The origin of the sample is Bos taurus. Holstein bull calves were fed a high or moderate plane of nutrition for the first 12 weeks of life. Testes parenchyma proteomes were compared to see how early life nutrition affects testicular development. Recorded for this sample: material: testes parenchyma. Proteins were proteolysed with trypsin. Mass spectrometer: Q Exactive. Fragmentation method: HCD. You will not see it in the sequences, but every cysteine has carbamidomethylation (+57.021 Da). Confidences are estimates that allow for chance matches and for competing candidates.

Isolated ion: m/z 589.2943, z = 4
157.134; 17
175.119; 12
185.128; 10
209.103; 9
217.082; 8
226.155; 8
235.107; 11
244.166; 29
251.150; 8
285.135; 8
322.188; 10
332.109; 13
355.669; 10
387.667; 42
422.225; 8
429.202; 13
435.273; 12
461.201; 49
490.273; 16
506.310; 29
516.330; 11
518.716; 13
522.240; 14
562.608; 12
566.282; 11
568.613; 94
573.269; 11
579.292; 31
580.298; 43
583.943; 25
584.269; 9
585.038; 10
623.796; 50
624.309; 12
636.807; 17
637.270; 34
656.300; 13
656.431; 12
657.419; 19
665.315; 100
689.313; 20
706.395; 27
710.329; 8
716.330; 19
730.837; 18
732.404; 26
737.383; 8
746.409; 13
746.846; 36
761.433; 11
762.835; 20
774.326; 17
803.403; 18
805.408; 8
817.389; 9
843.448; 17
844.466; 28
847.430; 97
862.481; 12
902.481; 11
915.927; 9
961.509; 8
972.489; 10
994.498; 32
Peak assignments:
mz,ion
175.12,y1 +R
706.40,y6
843.45,y7 +H
422.23,y7^2
972.49,y8 +E
579.29,y10^2 +GQ
636.81,y11^2 +D
665.32,y12^2 +G
746.85,y13^2 +Y
185.13,b2 +AL
435.27,b4 +LH
506.31,b5 +A
761.43,b8 +PTG
862.48,b9 +T
656.30,y12-H2O^2
844.47,b9-H2O
157.13,a2
585.04,parent-NH3^4
322.19,internal LHA
Hits:
#1 ALLHAPTGTYGDGQEHSISMIR	0.99
PTMs: none | Backbone bonds with an ion: 12 of 21 | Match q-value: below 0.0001 | Protein's organism: Bos taurus | Neutral mass: 2353.148 Da
Apparently also in the isolation window: RVFITDDFHDMM[+15.9949]PK, charge 3, m/z 589.95; its peaks: y2 244.17, b4 516.33, y4 522.24, y5 637.27, b6 732.40, y6 774.33, b7 847.43, b8 994.50